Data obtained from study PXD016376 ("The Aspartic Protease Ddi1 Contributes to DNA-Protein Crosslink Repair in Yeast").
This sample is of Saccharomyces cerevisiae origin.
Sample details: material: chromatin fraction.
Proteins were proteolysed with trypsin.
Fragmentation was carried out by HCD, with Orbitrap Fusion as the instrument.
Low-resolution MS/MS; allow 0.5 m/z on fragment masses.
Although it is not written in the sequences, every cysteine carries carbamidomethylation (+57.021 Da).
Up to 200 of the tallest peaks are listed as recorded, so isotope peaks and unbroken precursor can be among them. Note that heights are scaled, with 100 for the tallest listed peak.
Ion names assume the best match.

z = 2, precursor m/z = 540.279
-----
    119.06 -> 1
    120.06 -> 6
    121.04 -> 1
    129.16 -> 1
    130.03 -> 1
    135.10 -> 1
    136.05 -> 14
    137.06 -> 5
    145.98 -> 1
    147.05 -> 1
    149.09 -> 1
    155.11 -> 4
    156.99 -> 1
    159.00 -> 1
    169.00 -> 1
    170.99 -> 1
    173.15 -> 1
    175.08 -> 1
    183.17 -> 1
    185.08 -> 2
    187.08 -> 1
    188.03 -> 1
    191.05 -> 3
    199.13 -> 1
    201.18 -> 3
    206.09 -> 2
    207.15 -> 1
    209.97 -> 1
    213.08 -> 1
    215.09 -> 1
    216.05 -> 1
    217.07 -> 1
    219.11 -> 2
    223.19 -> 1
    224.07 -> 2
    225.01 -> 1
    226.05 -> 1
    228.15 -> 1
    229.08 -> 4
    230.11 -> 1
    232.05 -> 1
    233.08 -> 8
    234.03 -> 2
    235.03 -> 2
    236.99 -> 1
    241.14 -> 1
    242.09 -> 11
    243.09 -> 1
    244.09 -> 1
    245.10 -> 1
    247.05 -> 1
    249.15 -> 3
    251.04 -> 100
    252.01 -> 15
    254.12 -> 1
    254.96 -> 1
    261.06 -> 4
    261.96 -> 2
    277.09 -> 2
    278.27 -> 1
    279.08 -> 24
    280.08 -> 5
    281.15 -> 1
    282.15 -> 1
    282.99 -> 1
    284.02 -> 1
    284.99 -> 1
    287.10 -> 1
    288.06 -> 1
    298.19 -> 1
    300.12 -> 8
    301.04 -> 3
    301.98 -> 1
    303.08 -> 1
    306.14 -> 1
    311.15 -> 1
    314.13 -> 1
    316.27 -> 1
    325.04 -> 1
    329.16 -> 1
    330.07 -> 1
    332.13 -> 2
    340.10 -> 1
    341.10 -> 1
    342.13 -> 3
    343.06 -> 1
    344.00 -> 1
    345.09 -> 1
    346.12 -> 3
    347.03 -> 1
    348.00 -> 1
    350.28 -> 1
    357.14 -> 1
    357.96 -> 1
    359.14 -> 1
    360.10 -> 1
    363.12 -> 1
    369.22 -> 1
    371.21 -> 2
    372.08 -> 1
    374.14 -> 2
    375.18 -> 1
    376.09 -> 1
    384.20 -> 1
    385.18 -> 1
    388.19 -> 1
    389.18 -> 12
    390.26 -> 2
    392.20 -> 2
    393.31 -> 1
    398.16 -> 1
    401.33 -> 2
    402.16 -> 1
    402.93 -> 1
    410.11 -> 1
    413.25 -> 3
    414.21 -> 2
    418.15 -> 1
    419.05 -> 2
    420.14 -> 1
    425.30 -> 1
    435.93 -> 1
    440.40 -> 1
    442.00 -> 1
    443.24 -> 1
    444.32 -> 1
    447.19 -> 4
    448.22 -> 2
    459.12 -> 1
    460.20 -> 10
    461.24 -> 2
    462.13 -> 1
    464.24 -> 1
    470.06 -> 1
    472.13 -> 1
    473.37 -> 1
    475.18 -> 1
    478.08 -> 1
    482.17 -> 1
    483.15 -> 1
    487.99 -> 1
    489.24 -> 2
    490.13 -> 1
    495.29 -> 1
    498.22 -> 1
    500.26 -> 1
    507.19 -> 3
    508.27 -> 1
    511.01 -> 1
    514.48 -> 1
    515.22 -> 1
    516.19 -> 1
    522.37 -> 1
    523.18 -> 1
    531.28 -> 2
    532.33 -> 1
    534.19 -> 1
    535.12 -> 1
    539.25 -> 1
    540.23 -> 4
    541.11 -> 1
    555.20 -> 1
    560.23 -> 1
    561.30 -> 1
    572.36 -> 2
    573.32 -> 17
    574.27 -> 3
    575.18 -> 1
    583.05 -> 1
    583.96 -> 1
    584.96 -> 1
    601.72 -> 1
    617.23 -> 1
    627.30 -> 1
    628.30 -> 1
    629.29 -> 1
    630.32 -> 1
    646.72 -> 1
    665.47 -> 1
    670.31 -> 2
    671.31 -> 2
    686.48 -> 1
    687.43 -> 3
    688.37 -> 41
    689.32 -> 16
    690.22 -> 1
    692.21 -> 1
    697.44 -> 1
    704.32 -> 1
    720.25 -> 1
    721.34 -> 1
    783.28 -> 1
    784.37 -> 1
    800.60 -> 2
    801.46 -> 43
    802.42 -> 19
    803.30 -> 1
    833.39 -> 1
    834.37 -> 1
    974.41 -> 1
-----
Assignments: immonium F at 120.06, immonium Y at 136.05, y1 at 155.11, y2-18 at 224.07, y2 at 242.09, a2 at 251.04, b2-18 at 261.06, b2 at 279.08, y3 at 389.18, y3+i at 390.26, b3 at 392.20, b3+i at 393.31, y7^2 at 401.33, y4 at 460.20, y4+i at 461.24, b4 at 507.19, b4+i at 508.27, y5 at 573.32, y5+i at 574.27, y6 at 688.37, y6+i at 689.32, y7 at 801.46, y7+i at 802.42
Suggested sequence: DYIDLAFSK(+8)
Confidence: 0.99
Molecular formula: C44[13C]6H74N8[15N]2O16; Calculated monoisotopic mass: 1078.5426 Da; Bond coverage: 7 of 8; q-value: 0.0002; Taxon: Saccharomyces cerevisiae; Order not shown by the fragments: D1-Y2